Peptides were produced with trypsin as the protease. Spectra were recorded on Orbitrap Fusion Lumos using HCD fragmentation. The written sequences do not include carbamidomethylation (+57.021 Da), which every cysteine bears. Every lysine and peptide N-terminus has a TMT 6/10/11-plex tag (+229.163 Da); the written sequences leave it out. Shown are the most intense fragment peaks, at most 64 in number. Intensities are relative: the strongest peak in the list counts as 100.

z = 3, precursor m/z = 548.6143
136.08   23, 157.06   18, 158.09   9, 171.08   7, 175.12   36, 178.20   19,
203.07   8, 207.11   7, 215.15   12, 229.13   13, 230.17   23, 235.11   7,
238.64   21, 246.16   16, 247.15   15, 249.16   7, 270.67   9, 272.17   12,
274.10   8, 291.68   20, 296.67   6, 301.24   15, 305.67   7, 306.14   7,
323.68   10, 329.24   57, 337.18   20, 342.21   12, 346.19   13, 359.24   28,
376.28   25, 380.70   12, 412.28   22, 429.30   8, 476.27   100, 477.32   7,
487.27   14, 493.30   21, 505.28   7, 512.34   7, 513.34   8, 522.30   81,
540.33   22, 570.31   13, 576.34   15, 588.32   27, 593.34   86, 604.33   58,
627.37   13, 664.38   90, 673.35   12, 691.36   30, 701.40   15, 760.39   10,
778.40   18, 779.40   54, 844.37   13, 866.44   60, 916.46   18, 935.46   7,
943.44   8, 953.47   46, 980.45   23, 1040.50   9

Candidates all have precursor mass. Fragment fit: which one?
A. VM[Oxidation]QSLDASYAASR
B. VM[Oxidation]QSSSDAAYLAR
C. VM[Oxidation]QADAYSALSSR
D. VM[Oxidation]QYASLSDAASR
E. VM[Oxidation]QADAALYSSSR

Answer: B
b and y ions with a match: 7 for A, 16 for B, 5 for C, 5 for D and 5 for E.

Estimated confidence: high
Labelled peaks: Imm-Y (136.08) | y1-17 (158.09) | y1 (175.12) | internal SD (203.07) | internal AY-28 (207.11) | y2-17 (229.13) | tag ion (230.17) | internal AY (235.11) | y2 (246.16) | internal SDA (274.10) | a1 (301.24) | internal AAY (306.14) | b1 (329.24) | y3-17 (342.21) | y3 (359.24) | b2-64 (412.28) | b2 (476.27) | y4-17 (505.28) | y4 (522.30) | b3-64 (540.33) | a3 (576.34) | y5 (593.34) | b3 (604.33) | b4-64 (627.37) | y6 (664.38) | b4-18 (673.35) | b4 (691.36) | b5-18 (760.39) | b5 (778.40) | y7 (779.40) | y8 (866.44) | b7-64 (916.46) | y9-18 (935.46) | y9 (953.47) | b7 (980.45) | y10 (1040.50)